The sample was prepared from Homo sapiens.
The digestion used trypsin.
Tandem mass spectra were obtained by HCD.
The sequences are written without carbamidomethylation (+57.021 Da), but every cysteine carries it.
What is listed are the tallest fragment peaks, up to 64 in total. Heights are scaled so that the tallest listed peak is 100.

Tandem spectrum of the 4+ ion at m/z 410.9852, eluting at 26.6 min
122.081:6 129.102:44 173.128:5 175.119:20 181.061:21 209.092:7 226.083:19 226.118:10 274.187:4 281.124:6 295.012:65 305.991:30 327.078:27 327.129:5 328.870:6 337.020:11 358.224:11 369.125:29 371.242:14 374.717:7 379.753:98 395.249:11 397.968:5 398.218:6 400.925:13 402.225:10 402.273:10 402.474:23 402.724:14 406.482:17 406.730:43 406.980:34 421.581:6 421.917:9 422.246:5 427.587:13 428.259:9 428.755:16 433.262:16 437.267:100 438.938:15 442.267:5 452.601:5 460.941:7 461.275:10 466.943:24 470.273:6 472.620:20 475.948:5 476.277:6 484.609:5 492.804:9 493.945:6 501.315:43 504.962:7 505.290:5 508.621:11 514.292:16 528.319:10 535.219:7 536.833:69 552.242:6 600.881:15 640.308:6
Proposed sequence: [Gln->pyro-Glu]-QNTNKAKDSLRKVR (confident)
Bond coverage: 9 of 13; Protein match: Ribosome-recycling factor, mitochondrial (MRRF, Q96E11); Protein positions: 199-212; Residues whose order the peaks leave open: Q1-N2, S9-K12
Peak assignments: 175.12 [y1] | 274.19 [y2] | 379.75 [y6++] | 437.27 [y7++] | 501.32 [y8++] | 536.83 [y9++] | 358.22 [y9+++] | 600.88 [y10++] | 400.93 [y10+++] | 438.94 [y11+++] | 472.62 [y12+++] | 226.08 [b2] | 327.13 [b3] | 640.31 [b6] | 371.24 [y6-NH3++] | 428.26 [y7-H2O++] | 428.76 [y7-NH3++] | 492.80 [y8-NH3++] | 528.32 [y9-NH3++] | 552.24 [b5-NH3] | 406.48 [parent-H2O++++] | 406.73 [parent-NH3++++] | 406.98 [parent-NH3++++ 13C]